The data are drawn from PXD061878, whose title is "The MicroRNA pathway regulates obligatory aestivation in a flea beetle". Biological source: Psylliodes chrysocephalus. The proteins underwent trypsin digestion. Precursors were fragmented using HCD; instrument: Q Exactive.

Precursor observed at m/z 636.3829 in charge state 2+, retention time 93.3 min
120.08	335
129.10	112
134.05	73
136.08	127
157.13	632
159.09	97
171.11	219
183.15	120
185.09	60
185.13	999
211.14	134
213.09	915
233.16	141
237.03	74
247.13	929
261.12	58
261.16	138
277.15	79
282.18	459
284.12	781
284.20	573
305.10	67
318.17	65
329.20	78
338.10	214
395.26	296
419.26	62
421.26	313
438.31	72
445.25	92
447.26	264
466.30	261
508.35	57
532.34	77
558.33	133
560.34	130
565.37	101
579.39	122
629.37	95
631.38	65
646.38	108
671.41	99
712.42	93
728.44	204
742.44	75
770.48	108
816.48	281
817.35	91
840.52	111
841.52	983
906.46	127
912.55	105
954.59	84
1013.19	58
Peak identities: y1+ (134.05); y2+ (247.13); y3+ (318.17); y7+ (712.42); b2+ (171.11); b3+ (284.20); b5+ (560.34); b7+ (770.48); b8+ (841.52); b9+ (954.59); internal PLA (282.18); internal PLAI (395.26); internal YPLA (445.25); internal GIIY (447.26); internal PLAIA (466.30); internal PLAIAL (579.39); immonium Y (136.08)
Leading candidate: IGIIYPLAIALD
Estimated probability: 0.98
Competing matches: none
Molecular formula: C62H102N12O16
Monoisotopic mass: 1270.7537 Da
Error: -1.9 ppm
Matched intensity: 40%
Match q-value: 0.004
From protein: Pyruvate kinase (PSYICH_LOCUS8214, A0A9P0GF63)
Organism: Psylliodes chrysocephalus
Residues the ladder does not order: I1-G2, I4-Y5, P6-L7